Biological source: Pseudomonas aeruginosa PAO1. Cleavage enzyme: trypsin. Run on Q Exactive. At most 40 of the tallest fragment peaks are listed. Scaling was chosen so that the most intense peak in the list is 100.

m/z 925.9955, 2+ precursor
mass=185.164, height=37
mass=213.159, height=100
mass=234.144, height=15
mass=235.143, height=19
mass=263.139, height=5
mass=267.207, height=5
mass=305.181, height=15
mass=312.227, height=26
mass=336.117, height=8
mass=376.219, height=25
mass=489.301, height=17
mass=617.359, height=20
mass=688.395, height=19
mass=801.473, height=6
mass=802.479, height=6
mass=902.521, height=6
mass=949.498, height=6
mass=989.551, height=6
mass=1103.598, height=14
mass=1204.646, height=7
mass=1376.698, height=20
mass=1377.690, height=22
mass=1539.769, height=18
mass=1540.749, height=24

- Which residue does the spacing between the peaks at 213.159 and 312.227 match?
  Gap of 99.068 observed, consistent with residue mass 99.068 for valine (V).

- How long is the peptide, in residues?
  Residues: 19.

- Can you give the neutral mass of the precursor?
  Using (m/z − 1.00728) × 2, the mass is 1849.976 Da.

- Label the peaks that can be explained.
  y2 234.14; y3 305.18; y4 376.22; y5 489.30; y7 617.36; y8 688.40; y9 801.47; y10 902.52; y11 989.55; y12 1103.60; y13 1204.65; y15 1376.70; y16 1539.77; b2 213.16; b3 312.23; a2 185.16; int VY-CO 235.14; int VY 263.14; int YGD 336.12

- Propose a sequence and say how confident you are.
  {"VLVYGDTNSTLAGALAASK": 0.99}

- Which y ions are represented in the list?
  y2, y3, y4, y5, y7, y8, y9, y10, y11, y12, y13, y15 and y16.

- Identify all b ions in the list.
  b2 and b3.